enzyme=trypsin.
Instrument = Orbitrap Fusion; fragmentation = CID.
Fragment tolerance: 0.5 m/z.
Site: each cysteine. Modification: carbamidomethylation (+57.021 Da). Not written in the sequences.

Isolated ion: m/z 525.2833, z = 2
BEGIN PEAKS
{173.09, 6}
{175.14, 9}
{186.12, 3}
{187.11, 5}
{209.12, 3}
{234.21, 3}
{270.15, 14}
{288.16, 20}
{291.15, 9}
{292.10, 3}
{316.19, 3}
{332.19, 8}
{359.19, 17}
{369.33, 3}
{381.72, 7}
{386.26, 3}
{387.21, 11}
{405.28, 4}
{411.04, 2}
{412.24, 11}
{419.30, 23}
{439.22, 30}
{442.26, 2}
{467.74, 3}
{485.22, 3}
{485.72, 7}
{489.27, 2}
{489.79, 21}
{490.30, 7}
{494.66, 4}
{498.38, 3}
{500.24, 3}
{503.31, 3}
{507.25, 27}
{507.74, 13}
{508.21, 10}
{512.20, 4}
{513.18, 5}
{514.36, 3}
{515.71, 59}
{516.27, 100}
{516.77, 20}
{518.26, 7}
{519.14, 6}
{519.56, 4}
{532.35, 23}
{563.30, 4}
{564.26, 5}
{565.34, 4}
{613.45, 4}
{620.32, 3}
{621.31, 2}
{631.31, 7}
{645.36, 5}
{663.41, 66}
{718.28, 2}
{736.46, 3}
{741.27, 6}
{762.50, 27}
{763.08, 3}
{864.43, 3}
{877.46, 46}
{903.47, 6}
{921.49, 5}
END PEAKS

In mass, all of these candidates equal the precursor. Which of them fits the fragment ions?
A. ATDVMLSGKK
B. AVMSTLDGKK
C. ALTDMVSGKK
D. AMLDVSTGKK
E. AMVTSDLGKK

A. Looking at matched b and y ions, we get 16 for A, 5 for B, 8 for C, 5 for D and 5 for E.

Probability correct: 99%
Fragment annotation: {"173.09": "b2", "270.15": "b3-H2O", "288.16": "b3", "359.19": "a4", "381.72": "y7++", "387.21": "b4", "419.30": "y4", "439.22": "y8++", "489.79": "y9++", "500.24": "b5-H2O", "516.27": "parent-H2O++", "518.26": "b5", "532.35": "y5", "631.31": "b6", "645.36": "y6-H2O", "663.41": "y6", "718.28": "b7", "762.50": "y7", "877.46": "y8", "903.47": "b9"}